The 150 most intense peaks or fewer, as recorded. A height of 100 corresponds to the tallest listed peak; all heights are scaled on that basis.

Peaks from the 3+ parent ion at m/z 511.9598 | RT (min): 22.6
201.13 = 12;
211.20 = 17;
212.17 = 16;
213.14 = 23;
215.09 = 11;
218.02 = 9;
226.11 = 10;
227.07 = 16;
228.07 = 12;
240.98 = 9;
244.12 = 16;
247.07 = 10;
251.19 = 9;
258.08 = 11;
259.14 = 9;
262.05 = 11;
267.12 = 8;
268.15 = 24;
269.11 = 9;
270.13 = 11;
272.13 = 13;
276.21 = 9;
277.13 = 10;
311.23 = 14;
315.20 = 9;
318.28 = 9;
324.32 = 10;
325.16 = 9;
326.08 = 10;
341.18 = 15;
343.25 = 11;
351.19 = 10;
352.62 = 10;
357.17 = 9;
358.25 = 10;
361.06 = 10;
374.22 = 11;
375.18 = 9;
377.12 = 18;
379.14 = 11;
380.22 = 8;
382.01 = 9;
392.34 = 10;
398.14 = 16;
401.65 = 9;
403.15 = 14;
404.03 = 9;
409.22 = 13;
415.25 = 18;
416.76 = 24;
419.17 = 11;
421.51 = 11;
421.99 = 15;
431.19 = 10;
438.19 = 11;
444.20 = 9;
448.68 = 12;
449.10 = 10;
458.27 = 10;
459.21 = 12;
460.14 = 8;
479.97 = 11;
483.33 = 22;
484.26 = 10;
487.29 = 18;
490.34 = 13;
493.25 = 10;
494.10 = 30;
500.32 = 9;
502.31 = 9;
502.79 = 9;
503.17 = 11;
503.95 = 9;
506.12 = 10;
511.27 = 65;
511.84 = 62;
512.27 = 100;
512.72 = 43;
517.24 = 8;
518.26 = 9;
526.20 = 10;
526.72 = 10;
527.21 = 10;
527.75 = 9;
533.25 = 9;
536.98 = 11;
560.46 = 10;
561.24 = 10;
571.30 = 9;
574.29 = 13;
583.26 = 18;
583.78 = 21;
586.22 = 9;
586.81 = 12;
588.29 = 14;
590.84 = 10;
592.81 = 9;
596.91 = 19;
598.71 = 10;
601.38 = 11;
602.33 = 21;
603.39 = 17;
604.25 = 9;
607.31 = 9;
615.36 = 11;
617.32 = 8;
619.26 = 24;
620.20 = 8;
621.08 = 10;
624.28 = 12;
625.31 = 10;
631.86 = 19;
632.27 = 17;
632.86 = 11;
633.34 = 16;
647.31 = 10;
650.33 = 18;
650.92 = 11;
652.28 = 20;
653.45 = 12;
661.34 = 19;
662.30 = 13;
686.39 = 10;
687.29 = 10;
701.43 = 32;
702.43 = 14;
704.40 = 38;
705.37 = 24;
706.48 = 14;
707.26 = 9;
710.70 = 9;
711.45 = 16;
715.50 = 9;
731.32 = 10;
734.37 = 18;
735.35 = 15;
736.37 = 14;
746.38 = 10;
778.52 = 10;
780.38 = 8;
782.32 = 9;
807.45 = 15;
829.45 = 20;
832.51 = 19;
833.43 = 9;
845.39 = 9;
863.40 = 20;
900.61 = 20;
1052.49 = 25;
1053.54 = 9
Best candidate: IVEEYAKVDLAKR (confidence 99%)
Calculated mass: 1532.8562 Da
Precursor mass error: +0.9 ppm
Share of listed intensity explained: 11%
Backbone bonds with an ion: 8 of 12
Protein's organism: Homo sapiens
Order not shown by the fragments: I1-V2, E4-Y5, A11-R13
Assigned peaks: b_2 213.14, y_6++ 351.19, y_3-NH3 357.17, y_3 374.22, y_7++ 415.25, y_4 487.29, y_10++ 596.91, y_5 602.33, y_11++ 661.34, y_6 701.43, y_6 13C 702.43, y_7 829.45, y_8 900.61

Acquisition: The sample is from Homo sapiens. Sample details: strain: HEK293A; material: cells; genotype: co-transfected NTD-RRP1B and CTD-PP1g split TurboID; treatment: biotin labeling; time: 4 h biotin labeling; extract: streptavidin affinity purification, on-bead digestion. Digest: trypsin. Instrument: LTQ Orbitrap; fragmentation: HCD. Fragments were measured at unit resolution, so match them within 0.5 m/z.